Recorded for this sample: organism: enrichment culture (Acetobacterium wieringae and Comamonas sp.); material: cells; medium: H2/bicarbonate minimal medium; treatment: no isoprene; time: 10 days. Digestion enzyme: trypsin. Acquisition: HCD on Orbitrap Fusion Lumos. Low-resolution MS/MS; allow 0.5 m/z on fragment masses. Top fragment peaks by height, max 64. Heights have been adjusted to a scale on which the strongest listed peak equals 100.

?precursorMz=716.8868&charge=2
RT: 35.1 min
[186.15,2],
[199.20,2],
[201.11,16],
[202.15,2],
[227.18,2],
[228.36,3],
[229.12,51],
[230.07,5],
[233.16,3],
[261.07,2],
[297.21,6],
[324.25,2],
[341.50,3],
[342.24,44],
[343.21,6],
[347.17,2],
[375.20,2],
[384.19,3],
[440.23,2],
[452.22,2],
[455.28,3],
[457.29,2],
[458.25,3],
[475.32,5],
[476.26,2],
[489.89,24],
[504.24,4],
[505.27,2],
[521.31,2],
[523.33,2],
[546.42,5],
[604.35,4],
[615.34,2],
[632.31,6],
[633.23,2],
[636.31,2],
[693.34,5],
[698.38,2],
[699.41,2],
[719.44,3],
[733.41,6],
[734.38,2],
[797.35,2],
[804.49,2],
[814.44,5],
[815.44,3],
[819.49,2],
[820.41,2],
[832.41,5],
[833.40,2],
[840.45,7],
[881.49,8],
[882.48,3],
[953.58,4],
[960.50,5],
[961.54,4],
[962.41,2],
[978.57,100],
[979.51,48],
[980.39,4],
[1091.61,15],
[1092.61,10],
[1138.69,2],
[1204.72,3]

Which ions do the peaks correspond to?
201.11 [a2], 229.12 [b2], 324.25 [b3-H2O], 342.24 [b3], 455.28 [b4], 458.25 [y4-NH3], 475.32 [y4], 476.26 [y4 isotope], 489.89 [y8++], 546.42 [y9++], 604.35 [y5], 881.49 [y7], 882.48 [y7 isotope], 960.50 [y8-H2O], 978.57 [y8], 979.51 [y8 isotope], 1091.61 [y9], 1092.61 [y9 isotope], 1204.72 [y10]

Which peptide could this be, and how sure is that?
DLLLPYNEQTVK (confidence 99%)